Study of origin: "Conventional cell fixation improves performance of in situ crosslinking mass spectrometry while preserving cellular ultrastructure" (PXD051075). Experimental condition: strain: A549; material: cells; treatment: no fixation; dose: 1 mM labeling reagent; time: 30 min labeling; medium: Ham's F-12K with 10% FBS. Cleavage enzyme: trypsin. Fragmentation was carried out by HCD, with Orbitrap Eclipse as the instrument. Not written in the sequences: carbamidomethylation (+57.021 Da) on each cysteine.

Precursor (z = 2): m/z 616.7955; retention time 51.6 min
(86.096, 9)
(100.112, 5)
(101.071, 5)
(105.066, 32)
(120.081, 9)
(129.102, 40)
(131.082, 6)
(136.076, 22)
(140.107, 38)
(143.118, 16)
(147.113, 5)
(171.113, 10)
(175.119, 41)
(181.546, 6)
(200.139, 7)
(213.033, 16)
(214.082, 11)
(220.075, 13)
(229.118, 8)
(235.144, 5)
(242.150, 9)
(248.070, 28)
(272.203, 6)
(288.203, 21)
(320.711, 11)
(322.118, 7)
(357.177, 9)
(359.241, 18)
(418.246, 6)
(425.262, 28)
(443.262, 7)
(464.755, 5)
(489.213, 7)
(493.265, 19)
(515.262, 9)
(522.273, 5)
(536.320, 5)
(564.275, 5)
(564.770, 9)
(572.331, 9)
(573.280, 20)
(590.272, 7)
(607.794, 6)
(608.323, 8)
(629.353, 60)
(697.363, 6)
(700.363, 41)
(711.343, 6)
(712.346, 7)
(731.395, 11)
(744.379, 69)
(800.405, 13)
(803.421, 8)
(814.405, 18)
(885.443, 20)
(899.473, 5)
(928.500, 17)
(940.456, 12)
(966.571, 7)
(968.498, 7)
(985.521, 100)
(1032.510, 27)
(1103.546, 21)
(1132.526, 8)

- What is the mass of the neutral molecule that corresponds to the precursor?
  Multiplying (m/z − 1.00728) by 2 gives a neutral mass of 1231.576 Da.

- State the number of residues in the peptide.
  A total of 10 residues.

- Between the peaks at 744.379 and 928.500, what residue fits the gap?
  The separation is 184.121, consistent with lysine (K) with propionylation at residue mass 184.121.

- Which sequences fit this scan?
  SCGK(+56.03)DGFHIR
ID confidence: fairly confident

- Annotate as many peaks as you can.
  175.119,y1 +R
288.203,y2 +I
425.262,y3 +H
572.331,y4 +F
629.353,y5 +G
744.379,y6 +D
928.500,y7 +K(+56.03)
464.755,y7++
985.521,y8 +G
493.265,y8++
573.280,y9++ +C
248.070,b2 +SC
489.213,b4 +GK(+56.03)
968.498,y8-NH3
564.275,y9-H2O++
564.770,y9-NH3++
220.075,a2
607.794,parent-H2O++
242.150,internal GK(+56.03)
357.177,internal GK(+56.03)D
86.096,Imm-L/I
120.081,Imm-F

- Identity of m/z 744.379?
  The peak at m/z 744.379 comes from y6, that is, the last 6 residues (DGFHIR), charge 1+.